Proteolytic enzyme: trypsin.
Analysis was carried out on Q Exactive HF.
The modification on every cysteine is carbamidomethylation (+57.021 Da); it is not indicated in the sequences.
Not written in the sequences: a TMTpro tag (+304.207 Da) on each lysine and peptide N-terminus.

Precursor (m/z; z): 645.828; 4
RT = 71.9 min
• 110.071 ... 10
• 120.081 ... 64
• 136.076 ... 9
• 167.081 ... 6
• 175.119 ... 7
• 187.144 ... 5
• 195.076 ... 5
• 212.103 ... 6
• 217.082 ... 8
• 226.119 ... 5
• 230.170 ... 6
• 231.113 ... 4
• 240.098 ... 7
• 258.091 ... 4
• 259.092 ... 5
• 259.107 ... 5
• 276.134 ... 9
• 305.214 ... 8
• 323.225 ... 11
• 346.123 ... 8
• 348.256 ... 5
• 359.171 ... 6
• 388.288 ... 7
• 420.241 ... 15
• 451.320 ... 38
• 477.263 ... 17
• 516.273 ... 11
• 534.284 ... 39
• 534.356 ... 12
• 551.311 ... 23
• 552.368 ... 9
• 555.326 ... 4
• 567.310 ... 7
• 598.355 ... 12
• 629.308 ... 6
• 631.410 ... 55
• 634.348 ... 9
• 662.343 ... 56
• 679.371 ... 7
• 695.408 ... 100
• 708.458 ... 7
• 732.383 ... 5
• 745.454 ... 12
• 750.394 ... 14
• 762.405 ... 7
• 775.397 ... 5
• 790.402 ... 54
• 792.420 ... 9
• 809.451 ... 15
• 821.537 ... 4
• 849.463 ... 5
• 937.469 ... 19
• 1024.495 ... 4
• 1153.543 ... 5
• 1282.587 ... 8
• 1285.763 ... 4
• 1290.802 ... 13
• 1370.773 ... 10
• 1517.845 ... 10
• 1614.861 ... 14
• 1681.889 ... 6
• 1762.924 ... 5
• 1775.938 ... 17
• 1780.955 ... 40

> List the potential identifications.
DGGQQFSEEFQTLNPM(+15.99)K
Estimated confidence: high

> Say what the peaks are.
695.408 -> y3, 120.081 -> F immonium, 662.343 -> b4, 631.410 -> y3-CH4SO, 790.402 -> b5, 534.284 -> b3, 451.320 -> y1, 937.469 -> b6, 477.263 -> b2, 420.241 -> b1, 809.451 -> y4, 598.355 -> y2, 745.454 -> y4-CH4SO, 534.356 -> y2-CH4SO, 516.273 -> b3-H2O, 634.348 -> a4, 792.420 -> y4-NH3, 276.134 -> internal-QF, 305.214 -> whole tag, 217.082 -> internal-SE, 346.123 -> internal-SEE, 1282.587 -> b9, 762.405 -> a5, 212.103 -> internal-NP, 259.092 -> internal-EE, 1153.543 -> b8, 1024.495 -> b7